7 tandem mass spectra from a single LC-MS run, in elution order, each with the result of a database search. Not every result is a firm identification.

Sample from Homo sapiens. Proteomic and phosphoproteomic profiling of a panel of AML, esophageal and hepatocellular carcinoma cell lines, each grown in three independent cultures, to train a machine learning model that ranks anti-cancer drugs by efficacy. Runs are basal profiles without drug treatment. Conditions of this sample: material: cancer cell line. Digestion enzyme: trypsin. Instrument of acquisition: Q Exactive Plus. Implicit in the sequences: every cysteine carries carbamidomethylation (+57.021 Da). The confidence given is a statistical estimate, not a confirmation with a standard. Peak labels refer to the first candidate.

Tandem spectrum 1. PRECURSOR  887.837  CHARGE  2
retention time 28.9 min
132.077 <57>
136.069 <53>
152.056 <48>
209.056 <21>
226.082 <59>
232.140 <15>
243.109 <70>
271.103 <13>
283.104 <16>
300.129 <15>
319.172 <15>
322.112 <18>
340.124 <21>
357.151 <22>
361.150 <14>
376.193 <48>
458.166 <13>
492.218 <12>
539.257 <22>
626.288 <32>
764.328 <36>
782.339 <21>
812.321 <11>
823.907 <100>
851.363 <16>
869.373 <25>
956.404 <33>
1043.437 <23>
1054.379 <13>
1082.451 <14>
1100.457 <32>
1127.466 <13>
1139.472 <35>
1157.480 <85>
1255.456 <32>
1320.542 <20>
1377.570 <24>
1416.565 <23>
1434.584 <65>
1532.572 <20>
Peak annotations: [(226.08, "b2-NH3+"), (232.14, "y2+"), (243.11, "b2+"), (283.10, "b3-NH3+"), (300.13, "b3+"), (319.17, "y3+"), (340.12, "b4-NH3+"), (357.15, "b4+"), (376.19, "y4+"), (539.26, "y5+"), (626.29, "y6+"), (782.34, "y8-H3PO4+"), (869.37, "y9-H3PO4+"), (956.40, "y10-H3PO4+"), (1043.44, "y11-H3PO4+"), (1054.38, "y10+"), (1100.46, "y12-H3PO4+"), (1157.48, "y13-H3PO4+"), (1255.46, "y13+"), (1320.54, "y14-H3PO4+"), (1377.57, "y15-H3PO4+"), (1434.58, "y16-H3PO4+"), (1532.57, "y16+")]
Possible identities:
- NQGGYGGSSSSS(ph)SYGSGR - 0.55
- NQGGYGGSSSS(ph)SSYGSGR - 0.40

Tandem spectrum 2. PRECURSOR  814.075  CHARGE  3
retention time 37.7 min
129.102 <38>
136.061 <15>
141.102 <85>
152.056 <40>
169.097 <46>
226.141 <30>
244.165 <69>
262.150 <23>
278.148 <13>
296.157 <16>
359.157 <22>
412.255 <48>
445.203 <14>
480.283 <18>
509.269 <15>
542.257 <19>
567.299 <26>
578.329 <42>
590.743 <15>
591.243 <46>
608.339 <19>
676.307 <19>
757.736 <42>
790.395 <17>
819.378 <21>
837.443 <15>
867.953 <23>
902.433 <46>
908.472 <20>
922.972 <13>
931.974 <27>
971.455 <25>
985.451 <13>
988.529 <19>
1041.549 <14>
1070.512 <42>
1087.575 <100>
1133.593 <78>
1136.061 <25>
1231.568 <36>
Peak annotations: [(129.10, "y1-H2O+"), (141.10, "a2+"), (169.10, "b2+"), (244.17, "y2+"), (278.15, "int PPT-H2O"), (296.16, "int PPT"), (412.26, "y4+"), (480.28, "b5+"), (567.30, "y12-H3PO4++"), (578.33, "y6-H3PO4+"), (608.34, "b6+"), (676.31, "y6+"), (790.40, "y23+++"), (837.44, "y9-H3PO4+"), (867.95, "y18-H3PO4++"), (922.97, "b19-NH3++"), (931.97, "y19-H3PO4++"), (988.53, "y20-H3PO4++"), (1087.58, "y22-H3PO4++"), (1133.59, "y12-H3PO4+"), (1231.57, "y12+")]
Possible identities:
- APPTLQAETATKPQATSAPS(ph)PAPK - 0.90

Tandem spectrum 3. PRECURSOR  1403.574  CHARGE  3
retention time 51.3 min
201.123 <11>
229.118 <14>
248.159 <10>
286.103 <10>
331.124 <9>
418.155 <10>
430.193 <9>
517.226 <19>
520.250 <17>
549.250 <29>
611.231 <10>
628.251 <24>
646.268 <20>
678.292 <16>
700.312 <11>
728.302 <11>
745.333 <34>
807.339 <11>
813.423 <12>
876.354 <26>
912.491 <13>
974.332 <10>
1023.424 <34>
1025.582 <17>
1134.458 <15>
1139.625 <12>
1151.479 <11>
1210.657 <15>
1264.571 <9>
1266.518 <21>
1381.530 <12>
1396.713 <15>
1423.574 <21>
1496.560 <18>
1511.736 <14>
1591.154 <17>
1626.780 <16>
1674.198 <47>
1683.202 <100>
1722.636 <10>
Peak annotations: [(201.12, "a2+"), (229.12, "b2+"), (248.16, "y2+"), (331.12, "int SEN"), (418.16, "int SSEN"), (430.19, "int SENV"), (520.25, "int PSPTH"), (549.25, "y5+"), (628.25, "b6-H2O+"), (646.27, "b6+"), (678.29, "y6+"), (728.30, "b7-NH3+"), (745.33, "b7+"), (807.34, "y7+"), (876.35, "y8-H3PO4+"), (974.33, "y8+"), (1023.42, "y9-H3PO4+"), (1151.48, "y10-H3PO4+"), (1264.57, "b12+"), (1266.52, "y11-H3PO4+"), (1381.53, "y12-H3PO4+"), (1496.56, "y13-H3PO4+")]
Possible identities:
- VESSENVPSPTHPPVVINAADDDEDDDDQFS(ph)EEGDETK - 0.90

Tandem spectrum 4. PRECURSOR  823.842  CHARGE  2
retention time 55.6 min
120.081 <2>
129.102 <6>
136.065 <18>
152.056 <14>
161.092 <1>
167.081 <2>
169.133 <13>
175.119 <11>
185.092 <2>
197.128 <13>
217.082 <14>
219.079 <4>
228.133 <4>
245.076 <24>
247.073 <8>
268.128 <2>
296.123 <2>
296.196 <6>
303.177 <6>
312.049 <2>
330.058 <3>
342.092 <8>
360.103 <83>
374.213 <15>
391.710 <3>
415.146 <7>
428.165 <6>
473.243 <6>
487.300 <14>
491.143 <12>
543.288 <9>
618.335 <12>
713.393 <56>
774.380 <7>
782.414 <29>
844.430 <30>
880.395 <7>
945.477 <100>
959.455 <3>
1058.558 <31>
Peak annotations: [(175.12, "y1+"), (217.08, "a2+"), (219.08, "int DM-CO"), (245.08, "b2+"), (247.07, "int DM"), (303.18, "y2+"), (342.09, "b3-H2O+"), (360.10, "b3+"), (374.21, "y3+"), (391.71, "y7-H3PO4++"), (473.24, "y8-H3PO4++"), (487.30, "y4+"), (491.14, "b4+"), (713.39, "y6+"), (782.41, "y7-H3PO4+"), (880.40, "y7+"), (945.48, "y8-H3PO4+"), (1058.56, "y9-H3PO4+")]
Possible identities:
- DEDMLYS(ph)PELAQR - 0.99

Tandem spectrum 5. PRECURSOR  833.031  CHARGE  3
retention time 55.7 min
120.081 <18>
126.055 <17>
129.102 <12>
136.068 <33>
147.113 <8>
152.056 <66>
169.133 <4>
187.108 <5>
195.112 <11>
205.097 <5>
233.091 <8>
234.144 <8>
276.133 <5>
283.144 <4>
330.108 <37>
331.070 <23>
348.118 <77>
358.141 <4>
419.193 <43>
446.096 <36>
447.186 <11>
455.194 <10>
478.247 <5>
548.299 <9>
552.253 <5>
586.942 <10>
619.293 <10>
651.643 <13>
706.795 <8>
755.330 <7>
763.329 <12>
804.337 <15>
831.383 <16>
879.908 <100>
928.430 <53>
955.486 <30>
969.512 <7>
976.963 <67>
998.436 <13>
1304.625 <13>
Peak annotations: [(120.08, "immonium F"), (129.10, "y1-H2O+"), (147.11, "y1+"), (195.11, "int PP"), (233.09, "b2-H3PO4+"), (234.14, "y2+"), (331.07, "b2+"), (348.12, "b3-H3PO4+"), (358.14, "int PME"), (446.10, "b3+"), (447.19, "b4-H3PO4+"), (455.19, "int PPME"), (478.25, "y8++"), (548.30, "y5+"), (831.38, "y14++"), (879.91, "y15++"), (928.43, "y16++"), (955.49, "y8+"), (976.96, "y17++"), (1304.63, "y11+")]
Possible identities:
- S(ph)YDVPPPPMEPDHPFYSNISK - 0.98

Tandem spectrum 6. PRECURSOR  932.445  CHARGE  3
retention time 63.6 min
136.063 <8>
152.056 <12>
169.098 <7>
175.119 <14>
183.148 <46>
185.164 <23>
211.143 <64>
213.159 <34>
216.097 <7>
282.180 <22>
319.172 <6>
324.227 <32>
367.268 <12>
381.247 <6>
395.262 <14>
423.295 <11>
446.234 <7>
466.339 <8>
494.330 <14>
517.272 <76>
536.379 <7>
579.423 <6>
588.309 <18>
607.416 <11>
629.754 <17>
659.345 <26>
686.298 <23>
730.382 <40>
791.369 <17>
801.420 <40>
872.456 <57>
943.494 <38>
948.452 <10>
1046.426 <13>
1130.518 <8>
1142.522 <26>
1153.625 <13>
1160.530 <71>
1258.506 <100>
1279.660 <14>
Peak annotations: [(175.12, "y1+"), (183.15, "int PL-CO"), (185.16, "a2+"), (211.14, "int PL"), (213.16, "b2+"), (216.10, "int NT"), (282.18, "int PLA"), (446.23, "y4+"), (517.27, "y5+"), (588.31, "y6+"), (659.35, "y7+"), (730.38, "y8+"), (801.42, "y9+"), (872.46, "y10+"), (943.49, "y11+"), (1153.63, "y13+")]
Possible identities:
- VLNTSSLESATDEAGS(ph)PLAAAAAAAAAER - 0.70
- VLNTS(ph)SLESATDEAGSPLAAAAAAAAAER - 0.05
- VLNTSS(ph)LESATDEAGSPLAAAAAAAAAER - 0.05

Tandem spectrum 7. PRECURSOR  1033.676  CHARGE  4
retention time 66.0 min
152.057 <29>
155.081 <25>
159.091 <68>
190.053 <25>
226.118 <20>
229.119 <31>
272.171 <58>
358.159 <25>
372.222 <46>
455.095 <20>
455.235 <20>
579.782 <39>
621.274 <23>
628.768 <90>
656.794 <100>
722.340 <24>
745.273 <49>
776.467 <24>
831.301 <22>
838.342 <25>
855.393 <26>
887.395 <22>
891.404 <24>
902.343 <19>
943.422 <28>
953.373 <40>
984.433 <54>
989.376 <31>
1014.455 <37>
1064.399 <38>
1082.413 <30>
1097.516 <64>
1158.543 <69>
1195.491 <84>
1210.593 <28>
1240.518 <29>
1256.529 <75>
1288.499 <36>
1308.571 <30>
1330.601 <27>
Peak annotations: [(155.08, "int PG"), (159.09, "immonium W"), (229.12, "int ID"), (272.17, "y2+"), (358.16, "int IDE"), (455.24, "y4-H3PO4+"), (579.78, "y11-H3PO4++"), (628.77, "y11++"), (745.27, "b6+"), (831.30, "y6+"), (902.34, "y7+"), (989.38, "y8+"), (1158.54, "y11-H3PO4+"), (1240.52, "b11-H3PO4+"), (1256.53, "y11+")]
Possible identities:
- DTFEHDPSES(ph)IDEFNKSSATSGDIWPGLSAYDNS(ph)PR - 0.20
- DTFEHDPS(ph)ESIDEFNKSSATSGDIWPGLSAYDNS(ph)PR - 0.20